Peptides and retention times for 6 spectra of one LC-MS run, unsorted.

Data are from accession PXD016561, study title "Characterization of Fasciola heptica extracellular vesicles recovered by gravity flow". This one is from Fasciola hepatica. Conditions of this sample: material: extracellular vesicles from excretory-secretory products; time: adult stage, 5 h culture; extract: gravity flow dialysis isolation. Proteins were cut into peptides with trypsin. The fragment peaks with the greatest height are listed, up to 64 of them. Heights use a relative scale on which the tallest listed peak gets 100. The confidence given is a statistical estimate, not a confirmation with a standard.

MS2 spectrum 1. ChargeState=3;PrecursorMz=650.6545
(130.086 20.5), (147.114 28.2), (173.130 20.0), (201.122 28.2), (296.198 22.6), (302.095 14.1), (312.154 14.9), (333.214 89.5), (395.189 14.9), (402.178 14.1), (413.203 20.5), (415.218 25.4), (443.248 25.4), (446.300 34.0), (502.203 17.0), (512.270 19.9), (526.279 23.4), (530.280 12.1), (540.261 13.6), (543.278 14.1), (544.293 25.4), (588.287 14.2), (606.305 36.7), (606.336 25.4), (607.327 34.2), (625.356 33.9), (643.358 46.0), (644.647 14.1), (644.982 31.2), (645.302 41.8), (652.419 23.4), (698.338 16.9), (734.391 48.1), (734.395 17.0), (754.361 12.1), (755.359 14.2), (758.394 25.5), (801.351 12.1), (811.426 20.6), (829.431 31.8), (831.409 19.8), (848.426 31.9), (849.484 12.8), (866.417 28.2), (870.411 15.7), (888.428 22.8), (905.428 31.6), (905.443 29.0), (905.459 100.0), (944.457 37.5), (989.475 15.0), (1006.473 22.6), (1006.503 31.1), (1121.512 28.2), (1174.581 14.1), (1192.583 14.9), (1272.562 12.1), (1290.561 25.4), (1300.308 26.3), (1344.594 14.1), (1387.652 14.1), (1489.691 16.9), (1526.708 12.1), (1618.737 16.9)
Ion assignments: y1 +K = 147.114; y3 +SV = 333.214; y4 +I = 446.300; y5 +C[Carbamidomethyl] = 606.336; y6 +Q = 734.391; y7 +N = 848.426; y8 +G = 905.443; y9 +T = 1006.503; y10 +D = 1121.512; y11 +A = 1192.583; y14^2 +TVD = 754.361; b2 +IS = 201.122; b4 +LE = 443.248; b5 +T = 544.293; b6 +V = 643.358; b7 +D = 758.394; b8 +A = 829.431; b9 +D = 944.457; y1-17 = 130.086; y7-17 = 831.409; y8-17 = 888.428; y9-17 = 989.475; y12-17 = 1290.561; y12-18^2 = 645.302; y14-18 = 1489.691; y15-18 = 1618.737; y16-18^2 = 866.417; b3-18 = 296.198; b5-18 = 526.279; b6-18 = 625.356; b8-18 = 811.426; a2 = 173.130; precursor-18^3 = 644.647; precursor-17^3 = 644.982; internal QC[Carbamidomethyl]I = 402.178
Best hit: ISLETVDADTGNQC[Carbamidomethyl]ISVK
Reliability: 0.99
Runners-up: n/a
RT (min): 77.5

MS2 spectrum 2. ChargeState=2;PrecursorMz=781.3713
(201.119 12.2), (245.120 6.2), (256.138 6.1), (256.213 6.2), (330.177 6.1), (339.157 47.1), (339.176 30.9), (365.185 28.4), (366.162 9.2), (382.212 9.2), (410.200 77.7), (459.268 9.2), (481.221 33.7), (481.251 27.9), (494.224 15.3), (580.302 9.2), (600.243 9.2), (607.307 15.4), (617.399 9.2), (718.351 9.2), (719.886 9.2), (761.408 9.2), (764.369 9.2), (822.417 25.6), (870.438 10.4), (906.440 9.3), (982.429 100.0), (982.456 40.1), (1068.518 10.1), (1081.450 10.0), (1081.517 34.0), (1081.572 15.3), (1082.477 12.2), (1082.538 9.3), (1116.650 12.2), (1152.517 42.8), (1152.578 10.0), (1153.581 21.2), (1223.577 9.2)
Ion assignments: y3 +SMK = 365.185; y4 +E = 494.224; y5 +I = 607.307; y7 +SQ = 822.417; y8 +C[Carbamidomethyl] = 982.429; y9 +V = 1081.517; y10 +A = 1152.517; y11 +A = 1223.577; b4 = 410.200; b6 +AV = 580.302; b10 = 1068.518; y6-17 = 718.351
Best hit: [Gln->pyro-Glu]-QNLAAVC[Carbamidomethyl]SQIESMK
Reliability: 0.99
Runners-up: n/a
RT (min): 114.2

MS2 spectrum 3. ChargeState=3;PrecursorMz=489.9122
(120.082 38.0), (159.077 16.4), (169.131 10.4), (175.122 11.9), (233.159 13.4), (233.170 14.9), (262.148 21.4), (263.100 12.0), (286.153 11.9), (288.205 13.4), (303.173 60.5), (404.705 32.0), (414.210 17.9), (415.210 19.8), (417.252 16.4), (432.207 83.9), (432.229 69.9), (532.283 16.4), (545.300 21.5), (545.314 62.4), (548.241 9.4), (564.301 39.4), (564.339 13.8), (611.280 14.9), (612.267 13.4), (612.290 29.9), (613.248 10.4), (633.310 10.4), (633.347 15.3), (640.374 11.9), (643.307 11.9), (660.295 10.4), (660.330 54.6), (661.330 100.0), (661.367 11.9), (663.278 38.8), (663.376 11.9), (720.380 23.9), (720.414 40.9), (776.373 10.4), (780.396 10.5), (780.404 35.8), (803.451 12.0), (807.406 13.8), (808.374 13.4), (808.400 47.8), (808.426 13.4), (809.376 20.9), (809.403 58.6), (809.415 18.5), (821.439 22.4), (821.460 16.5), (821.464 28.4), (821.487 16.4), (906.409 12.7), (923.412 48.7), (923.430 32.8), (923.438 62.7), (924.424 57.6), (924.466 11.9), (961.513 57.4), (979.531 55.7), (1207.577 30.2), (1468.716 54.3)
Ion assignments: y1 +R = 175.122; y2 +Q = 303.173; y4 +IE = 545.300; y5 +D = 660.330; y6 +F = 807.406; y9 +RDE = 1207.577; b4 = 532.283; b5 +E = 661.330; b6 +F = 808.400; b6^2 = 404.705; b7 +D = 923.430; y2-17 = 286.153; y3-18 = 414.210; b5-18 = 643.307; b7-17 = 906.409; a6 = 780.404; Imm-F = 120.082
Best hit: FIRDEFDIEQR
Reliability: 0.99
Runners-up: n/a
RT (min): 65.8

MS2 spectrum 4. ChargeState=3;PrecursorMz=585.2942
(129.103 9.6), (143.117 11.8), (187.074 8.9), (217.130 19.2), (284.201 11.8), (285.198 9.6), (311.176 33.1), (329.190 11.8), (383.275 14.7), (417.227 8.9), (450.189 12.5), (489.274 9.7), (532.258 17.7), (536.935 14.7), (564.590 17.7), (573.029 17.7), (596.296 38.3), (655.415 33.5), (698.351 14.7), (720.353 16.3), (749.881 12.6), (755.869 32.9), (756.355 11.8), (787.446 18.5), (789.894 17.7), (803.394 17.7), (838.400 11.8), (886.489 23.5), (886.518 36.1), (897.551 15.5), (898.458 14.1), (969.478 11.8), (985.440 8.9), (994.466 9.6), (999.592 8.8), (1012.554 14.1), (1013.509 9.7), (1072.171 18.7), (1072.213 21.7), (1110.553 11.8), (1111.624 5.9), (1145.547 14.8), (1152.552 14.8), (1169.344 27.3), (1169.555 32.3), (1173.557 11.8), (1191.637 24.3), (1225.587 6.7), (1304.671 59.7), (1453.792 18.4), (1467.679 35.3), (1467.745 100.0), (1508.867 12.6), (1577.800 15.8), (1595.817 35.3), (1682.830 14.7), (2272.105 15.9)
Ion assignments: y9^2 = 532.258; y10^2 +Q = 596.296; y11 +L = 1304.671; y12 +Y = 1467.745; y13 +Q = 1595.817; y14 +S = 1682.830; b7 = 838.400; y8-18 = 898.458; y10-18 = 1173.557; y13-18 = 1577.800; y13-17^2 = 789.894
Best hit: ASQYLQFIEGDRNGR
Reliability: 0.95
Runners-up: n/a
RT (min): 79.1

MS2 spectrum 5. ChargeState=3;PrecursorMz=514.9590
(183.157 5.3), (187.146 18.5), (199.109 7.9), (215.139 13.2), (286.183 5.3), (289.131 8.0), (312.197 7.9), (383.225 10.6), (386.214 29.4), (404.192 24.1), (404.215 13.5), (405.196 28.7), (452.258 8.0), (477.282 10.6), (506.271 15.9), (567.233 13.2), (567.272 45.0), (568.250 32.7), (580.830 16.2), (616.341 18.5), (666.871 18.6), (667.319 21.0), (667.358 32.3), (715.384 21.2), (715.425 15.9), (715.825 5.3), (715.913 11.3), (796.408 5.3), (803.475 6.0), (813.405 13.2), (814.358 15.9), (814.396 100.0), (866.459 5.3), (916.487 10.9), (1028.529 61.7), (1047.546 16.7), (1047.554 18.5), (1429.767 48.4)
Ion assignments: y4 = 386.214; y9 = 1047.554; y10^2 +L = 580.830; y11^2 +A = 616.341; y12^2 +T = 666.871; y13 +P = 1429.767; y13^2 = 715.384; b3 +IPT = 312.197; b4 +A = 383.225; b8 = 916.487
Best hit: IPTALYEQLKPGGR
Reliability: 0.99
Runners-up: n/a
RT (min): 71.5

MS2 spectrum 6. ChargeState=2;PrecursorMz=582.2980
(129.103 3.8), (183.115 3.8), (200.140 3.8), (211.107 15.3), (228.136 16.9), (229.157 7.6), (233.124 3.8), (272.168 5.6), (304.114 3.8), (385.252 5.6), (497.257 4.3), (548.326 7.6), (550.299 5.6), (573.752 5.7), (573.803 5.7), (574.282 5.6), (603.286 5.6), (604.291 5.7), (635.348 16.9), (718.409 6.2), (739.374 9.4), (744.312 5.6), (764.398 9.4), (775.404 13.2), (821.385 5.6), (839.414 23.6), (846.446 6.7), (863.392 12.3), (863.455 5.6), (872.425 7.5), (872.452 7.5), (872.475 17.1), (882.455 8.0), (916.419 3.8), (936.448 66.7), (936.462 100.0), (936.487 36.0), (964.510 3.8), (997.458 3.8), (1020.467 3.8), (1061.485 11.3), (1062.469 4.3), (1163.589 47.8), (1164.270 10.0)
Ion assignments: y2 +PR = 272.168; y3 +L = 385.252; y4 +Y = 548.326; y5 +S = 635.348; y7 +GM[Oxidation] = 839.414; y8 +P = 936.462; b2 +LN = 228.136; y7-18 = 821.385; b2-17 = 211.107; a2 = 200.140; precursor-64^2 = 550.299; precursor = 1163.589
Best hit: LNPGM[Oxidation]SYLPR
Reliability: 0.99
Runners-up: n/a
RT (min): 54.6